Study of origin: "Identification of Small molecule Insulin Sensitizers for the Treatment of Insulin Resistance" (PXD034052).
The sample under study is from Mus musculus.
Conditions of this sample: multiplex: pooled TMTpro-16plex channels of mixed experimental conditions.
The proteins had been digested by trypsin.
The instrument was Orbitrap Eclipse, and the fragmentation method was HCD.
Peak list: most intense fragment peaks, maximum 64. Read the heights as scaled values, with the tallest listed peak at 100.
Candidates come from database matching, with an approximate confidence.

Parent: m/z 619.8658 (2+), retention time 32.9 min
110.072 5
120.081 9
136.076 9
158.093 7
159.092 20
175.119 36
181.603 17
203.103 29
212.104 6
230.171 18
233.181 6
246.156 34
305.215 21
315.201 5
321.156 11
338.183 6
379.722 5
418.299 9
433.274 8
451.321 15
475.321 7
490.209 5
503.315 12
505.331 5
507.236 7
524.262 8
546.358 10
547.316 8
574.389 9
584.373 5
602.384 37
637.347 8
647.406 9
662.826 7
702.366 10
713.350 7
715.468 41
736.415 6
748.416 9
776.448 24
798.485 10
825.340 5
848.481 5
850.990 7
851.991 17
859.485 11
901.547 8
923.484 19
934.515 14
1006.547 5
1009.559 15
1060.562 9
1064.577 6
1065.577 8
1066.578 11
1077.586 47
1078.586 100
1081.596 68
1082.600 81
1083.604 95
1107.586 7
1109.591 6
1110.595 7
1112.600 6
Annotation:
136.08  immonium Y
158.09  y1-NH3
159.09  immonium W
175.12  y1
305.22  intact tag
321.16  y2-NH3
338.18  y2
475.32  a2
503.32  b2
507.24  y3-NH3
524.26  y3
574.39  a3
584.37  b3-H2O
602.38  b3
637.35  y4
715.47  b4
736.42  y5
901.55  b5
ID: [+304.2071]-PTVIWYR - near certain, 98%
Elemental formula: C54[13C]7H92N12[15N]2O13
Mass error: +2.1 ppm
Share of listed intensity explained: 24%
Bonds covered: 5 of 6
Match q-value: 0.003
Species: Mus musculus
Order not shown by the fragments: P1-T2